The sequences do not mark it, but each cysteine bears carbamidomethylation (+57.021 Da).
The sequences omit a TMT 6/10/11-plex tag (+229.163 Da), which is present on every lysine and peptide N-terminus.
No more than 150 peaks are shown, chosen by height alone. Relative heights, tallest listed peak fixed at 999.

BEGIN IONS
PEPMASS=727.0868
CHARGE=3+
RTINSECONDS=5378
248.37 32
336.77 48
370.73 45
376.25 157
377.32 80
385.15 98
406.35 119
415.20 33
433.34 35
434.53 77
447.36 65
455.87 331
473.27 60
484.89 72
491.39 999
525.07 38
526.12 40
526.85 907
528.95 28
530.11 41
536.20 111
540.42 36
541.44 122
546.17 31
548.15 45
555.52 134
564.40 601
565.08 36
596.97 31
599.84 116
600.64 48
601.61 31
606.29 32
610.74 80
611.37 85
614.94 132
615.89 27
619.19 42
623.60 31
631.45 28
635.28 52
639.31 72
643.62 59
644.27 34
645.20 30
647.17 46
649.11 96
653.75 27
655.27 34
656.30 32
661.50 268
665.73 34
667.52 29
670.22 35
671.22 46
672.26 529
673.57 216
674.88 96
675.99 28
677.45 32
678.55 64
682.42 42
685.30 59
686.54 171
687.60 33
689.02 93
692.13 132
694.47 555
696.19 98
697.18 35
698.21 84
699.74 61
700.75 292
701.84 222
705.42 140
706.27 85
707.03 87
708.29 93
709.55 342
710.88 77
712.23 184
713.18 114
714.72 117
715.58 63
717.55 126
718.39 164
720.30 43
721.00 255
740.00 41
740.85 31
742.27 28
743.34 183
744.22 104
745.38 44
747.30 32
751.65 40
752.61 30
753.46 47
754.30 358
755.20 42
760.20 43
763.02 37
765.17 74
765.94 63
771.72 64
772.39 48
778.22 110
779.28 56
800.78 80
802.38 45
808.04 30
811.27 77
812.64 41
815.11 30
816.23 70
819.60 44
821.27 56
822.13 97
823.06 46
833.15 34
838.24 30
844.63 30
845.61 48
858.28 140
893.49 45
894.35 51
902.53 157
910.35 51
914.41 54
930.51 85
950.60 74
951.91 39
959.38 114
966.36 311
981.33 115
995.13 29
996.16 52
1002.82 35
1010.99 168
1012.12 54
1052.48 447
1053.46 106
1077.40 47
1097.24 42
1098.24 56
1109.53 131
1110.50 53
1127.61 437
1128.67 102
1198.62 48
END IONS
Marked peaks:
mz,ion
376.25,y(1) +K
672.26,y(4) +PQA
743.34,y(5) +A
858.28,y(6) +D
959.38,y(7) +T
1127.61,y(9) +PA
564.40,y(9)^2
1198.62,y(10) +A
599.84,y(10)^2
910.35,b(8)
455.87,b(8)^2
981.33,b(9) +A
491.39,b(9)^2
1052.48,b(10) +A
526.85,b(10)^2
661.50,b(13)^2 +PAT
754.30,b(15)^2 +DA
902.53,b(18)^2 +PQA
744.22,y(5) iso1
1053.46,b(10) iso1
1128.67,y(9) iso1
Candidate peptides:
  AASPLAAVAAPATDAPQAK: 99%
Mods: only the fixed ones
Molecular formula: C91[13C]8H165N23[15N]2O29
Calculated mass: 2178.2414 Da
Precursor error: -1.3 ppm
Explained intensity: 39%
Species: Mus musculus
Precursor neutral mass: 2178.239 Da

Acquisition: Species of origin: Mus musculus. The peptides result from digestion with trypsin. Spectra were acquired by CID fragmentation. The fragment scans are low resolution (about ±0.5 m/z).